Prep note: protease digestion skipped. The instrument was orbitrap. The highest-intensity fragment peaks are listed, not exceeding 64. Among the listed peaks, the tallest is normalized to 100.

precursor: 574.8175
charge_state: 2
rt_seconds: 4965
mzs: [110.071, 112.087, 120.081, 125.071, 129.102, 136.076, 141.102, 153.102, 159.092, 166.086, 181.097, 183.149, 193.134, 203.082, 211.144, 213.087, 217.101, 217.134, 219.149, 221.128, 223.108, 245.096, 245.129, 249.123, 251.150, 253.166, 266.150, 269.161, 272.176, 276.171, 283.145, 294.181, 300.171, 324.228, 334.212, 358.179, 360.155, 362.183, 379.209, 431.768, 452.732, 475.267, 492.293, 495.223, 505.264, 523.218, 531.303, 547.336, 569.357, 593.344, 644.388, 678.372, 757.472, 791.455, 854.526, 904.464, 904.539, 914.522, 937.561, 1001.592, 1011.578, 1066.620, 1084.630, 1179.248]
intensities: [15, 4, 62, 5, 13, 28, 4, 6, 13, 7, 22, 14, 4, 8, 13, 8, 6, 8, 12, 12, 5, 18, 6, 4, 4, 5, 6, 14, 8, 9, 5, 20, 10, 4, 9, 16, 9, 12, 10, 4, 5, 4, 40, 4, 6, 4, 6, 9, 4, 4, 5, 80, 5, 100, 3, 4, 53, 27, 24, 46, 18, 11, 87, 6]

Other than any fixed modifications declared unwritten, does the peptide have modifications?
Yes (oxidation on M1).

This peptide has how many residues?
The peptide has 9 residues.

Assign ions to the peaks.
112.087 (imm. R-NH3), 120.081 (imm. F), 159.092 (imm. W), 166.086 (y1), 181.097 (b2-CH4SO), 183.149 (PL-CO internal), 211.144 (PL internal), 217.101 (a2), 223.108 (y2), 245.096 (b2), 272.176 (LW-CO internal), 294.181 (b3-CH4SO), 300.171 (LW internal), 324.228 (PLL internal), 358.179 (b3), 362.183 (y3-NH3), 379.209 (y3), 475.267 (y4-NH3), 492.293 (y4), 569.357 (LWLR internal), 593.344 (b5-CH4SO), 678.372 (y5), 791.455 (y6), 904.539 (y7), 1001.592 (y8)

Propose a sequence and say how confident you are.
{"M[Oxidation]PLLWLRGF": 0.99}

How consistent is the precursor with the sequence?
Theory gives m/z 574.8179; the error is then -0.7 ppm.